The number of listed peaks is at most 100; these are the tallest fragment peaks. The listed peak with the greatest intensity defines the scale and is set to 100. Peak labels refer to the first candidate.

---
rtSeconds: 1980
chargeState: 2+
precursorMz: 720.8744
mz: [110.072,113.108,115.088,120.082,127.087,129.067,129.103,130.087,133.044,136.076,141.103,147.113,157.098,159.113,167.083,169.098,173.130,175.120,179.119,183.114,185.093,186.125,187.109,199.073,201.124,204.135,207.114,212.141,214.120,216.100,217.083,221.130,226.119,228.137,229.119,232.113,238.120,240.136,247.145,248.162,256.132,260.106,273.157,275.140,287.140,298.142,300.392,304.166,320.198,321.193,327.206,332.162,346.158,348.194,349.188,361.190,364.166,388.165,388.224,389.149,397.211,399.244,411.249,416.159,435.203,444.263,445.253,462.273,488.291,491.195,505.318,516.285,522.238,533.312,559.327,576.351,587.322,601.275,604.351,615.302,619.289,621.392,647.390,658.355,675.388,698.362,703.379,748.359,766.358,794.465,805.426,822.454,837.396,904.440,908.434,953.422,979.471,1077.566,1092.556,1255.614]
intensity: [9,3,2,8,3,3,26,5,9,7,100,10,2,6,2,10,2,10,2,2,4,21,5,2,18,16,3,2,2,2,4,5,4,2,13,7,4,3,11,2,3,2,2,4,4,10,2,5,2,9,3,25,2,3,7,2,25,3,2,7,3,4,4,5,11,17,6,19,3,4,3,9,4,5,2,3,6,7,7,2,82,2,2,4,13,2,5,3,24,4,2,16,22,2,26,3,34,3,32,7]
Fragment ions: 120.082: Imm-F; 129.103: y1-H2O+; 130.087: y1-NH3+; 133.044: Imm-C(cam); 136.076: Imm-Y; 147.113: y1+; 157.098: int PS-CO; 167.083: int PS-H2O; 185.093: int PS; 186.125: b1+; 187.109: y2-NH3+; 204.135: y2+; 214.120: int AAA; 238.120: int PSA-H2O; 256.132: int PSA; 321.193: a2+; 327.206: int LAAA; 332.162: b2-NH3+; 346.158: y3-H2O+; 348.194: int YLA; 349.188: b2+; 361.190: int AAAF; 364.166: y3+; 416.159: int PSAC(+57.02); 435.203: y4+; 444.263: b3-H2O+; 462.273: b3+; 505.318: a4+; 516.285: b4-NH3+; 522.238: y5+; 533.312: b4+; 576.351: a5+; 587.322: b5-NH3+; 601.275: y6-H2O+; 604.351: b5+; 619.289: y6+; 647.390: a6+; 658.355: b6-NH3+; 675.388: b6+; 766.358: y7+; 794.465: a7+; 805.426: b7-NH3+; 822.454: b7+; 837.396: y8+; 908.434: y9+; 979.471: y10+; 1092.556: y11+; 1255.614: y12+
Suggested sequence: (+57.02)-KYLAAAFPSAC(+57.02)GK, probability 75%; K(+57.02)YLAAAFPSAC(+57.02)GK, probability 10%
These differ only in where the modification sits.

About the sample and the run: The sample was obtained from Homo sapiens. Enzyme: trypsin. Recorded with HCD fragmentation (instrument: Q Exactive).